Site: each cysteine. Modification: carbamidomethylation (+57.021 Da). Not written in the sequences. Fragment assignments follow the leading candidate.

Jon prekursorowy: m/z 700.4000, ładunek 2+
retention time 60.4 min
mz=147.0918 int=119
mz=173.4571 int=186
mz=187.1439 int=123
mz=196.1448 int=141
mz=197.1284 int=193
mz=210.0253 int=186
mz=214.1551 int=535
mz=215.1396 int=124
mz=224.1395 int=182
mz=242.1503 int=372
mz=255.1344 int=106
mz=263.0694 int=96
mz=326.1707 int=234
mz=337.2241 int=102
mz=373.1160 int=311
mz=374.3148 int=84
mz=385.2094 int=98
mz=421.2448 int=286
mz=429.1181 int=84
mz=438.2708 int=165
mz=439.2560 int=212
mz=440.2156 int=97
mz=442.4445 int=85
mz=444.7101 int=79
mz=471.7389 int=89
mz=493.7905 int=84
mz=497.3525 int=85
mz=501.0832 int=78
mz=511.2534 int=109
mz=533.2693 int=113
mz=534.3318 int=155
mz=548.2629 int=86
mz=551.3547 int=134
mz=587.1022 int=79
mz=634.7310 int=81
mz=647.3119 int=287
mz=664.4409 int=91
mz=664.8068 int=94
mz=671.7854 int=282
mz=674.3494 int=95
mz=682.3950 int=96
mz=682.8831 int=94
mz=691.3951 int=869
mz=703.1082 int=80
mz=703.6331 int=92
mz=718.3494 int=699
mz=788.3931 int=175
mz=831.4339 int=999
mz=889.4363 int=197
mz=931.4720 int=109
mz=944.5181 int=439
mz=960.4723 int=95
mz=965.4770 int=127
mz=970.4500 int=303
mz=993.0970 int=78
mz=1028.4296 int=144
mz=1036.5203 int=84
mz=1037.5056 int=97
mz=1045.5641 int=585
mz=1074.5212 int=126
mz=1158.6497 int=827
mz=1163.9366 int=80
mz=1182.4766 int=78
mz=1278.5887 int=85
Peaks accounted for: [(187.1439, "int LT-CO"), (197.1284, "int LT-H2O"), (214.1551, "a_2"), (215.1396, "int LT"), (224.1395, "b_2-H2O"), (242.1503, "b_2"), (337.2241, "b_3-H2O"), (438.2708, "b_4-H2O"), (439.2560, "b_4-NH3"), (533.2693, "y_5"), (551.3547, "b_5-H2O"), (647.3119, "y_6"), (664.4409, "b_6-H2O"), (691.3951, "prec-H2O^2+"), (718.3494, "y_7"), (831.4339, "y_8"), (944.5181, "y_9"), (1045.5641, "y_10"), (1158.6497, "y_11")]
Best match: QILTLIANGNTNK - 99%
Calculated monoisotopic mass: 1398.7831 Da
Precursor mass error: +1.7 ppm
Share of listed intensity explained: 56%
Backbone bonds with an ion: 7 of 12
From protein: DNA-binding response regulator, LuxR family (cbdbA1301, A0A916KMZ4)
Species: Dehalococcoides mccartyi
Order not shown by the fragments: Q1-I2, G9-K13

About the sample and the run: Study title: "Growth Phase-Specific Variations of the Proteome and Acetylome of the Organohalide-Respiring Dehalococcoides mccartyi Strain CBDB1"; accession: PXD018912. The origin of the sample is Dehalococcoides mccartyi CBDB1. The sample: strain: CBDB1; material: cells; medium: carbonate-buffered synthetic medium with acetate, hydrogen and 1,2,3-trichlorobenzene. Digestion enzyme: trypsin.